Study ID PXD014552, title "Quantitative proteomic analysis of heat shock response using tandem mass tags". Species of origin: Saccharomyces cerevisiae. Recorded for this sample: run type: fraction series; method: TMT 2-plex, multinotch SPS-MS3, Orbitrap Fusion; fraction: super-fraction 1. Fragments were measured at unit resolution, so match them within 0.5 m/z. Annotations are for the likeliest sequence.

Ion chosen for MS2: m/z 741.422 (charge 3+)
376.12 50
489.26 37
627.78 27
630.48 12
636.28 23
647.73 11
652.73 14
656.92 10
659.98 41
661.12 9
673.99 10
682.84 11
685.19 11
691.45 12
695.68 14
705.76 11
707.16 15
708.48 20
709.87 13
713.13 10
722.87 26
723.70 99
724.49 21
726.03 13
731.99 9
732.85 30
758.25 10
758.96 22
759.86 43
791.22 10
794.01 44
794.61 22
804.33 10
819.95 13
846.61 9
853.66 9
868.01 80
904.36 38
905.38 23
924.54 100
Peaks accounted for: none made
Call: none found
Neutral mass: 2221.244 Da